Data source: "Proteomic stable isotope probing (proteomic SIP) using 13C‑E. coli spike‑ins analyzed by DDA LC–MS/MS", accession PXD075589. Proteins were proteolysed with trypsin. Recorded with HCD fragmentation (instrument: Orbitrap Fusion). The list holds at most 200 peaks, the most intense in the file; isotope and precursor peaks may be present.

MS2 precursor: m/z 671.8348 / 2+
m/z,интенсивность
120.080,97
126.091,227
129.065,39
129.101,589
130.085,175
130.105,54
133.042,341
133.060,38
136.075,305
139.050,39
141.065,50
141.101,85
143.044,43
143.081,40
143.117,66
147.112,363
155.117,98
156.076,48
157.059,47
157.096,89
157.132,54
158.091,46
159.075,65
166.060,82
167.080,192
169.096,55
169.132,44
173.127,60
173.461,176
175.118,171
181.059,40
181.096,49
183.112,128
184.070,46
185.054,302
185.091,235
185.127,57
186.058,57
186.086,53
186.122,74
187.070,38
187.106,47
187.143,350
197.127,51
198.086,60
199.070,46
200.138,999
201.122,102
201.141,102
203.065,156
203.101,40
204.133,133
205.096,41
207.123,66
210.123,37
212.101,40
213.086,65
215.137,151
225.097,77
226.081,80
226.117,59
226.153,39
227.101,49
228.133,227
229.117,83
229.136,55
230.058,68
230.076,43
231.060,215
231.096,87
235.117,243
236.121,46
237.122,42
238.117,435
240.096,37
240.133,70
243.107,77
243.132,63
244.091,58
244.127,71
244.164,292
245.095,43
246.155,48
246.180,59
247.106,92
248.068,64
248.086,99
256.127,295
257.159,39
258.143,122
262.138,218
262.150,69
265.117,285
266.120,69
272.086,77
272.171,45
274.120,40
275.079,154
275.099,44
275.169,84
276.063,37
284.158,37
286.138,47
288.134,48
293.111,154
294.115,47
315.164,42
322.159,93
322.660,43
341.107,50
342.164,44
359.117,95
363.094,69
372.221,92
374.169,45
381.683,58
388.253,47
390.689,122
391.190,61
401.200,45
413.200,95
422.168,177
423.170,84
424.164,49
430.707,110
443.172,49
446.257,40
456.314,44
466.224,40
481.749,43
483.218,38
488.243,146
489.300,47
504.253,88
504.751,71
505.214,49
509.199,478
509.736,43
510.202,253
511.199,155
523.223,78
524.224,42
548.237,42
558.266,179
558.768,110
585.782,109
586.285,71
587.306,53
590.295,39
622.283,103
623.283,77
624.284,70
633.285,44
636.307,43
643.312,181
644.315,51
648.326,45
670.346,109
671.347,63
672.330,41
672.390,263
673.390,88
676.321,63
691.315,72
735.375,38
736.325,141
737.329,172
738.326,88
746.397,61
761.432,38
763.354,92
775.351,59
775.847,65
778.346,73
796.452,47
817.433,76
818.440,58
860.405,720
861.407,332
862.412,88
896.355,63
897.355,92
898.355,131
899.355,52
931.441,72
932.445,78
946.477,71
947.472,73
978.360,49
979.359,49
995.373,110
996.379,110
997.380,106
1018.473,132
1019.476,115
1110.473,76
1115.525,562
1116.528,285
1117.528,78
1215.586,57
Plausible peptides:
1. NIPSAPSSTPESR 0.99
Mods: none
Formula: C55H91N17O22
Intensity explained: 26%
Termini: one end was not made by the enzyme
Residues whose order the peaks leave open: N1-I2, S8-T9, P10-E11
Explained peaks:
175.118 y_1+
262.150 y_2+
488.243 y_4+
676.321 y_6+
763.354 y_7+
860.405 y_8+
430.707 y_8++
931.441 y_9+
466.224 y_9++
1018.473 y_10+
509.736 y_10++
1115.525 y_11+
558.266 y_11++
228.133 b_2+
158.091 y_1-NH3+
210.123 b_2-H2O+
200.138 a_2+
238.117 PSA-H2O internal
256.127 PSA internal
286.138 STP internal
201.141 a_2+ iso1
229.136 b_2+ iso1
558.768 y_11++ iso1
861.407 y_8+ iso1
862.412 y_8+ iso2
932.445 y_9+ iso1
1019.476 y_10+ iso1
1116.528 y_11+ iso1
1117.528 y_11+ iso2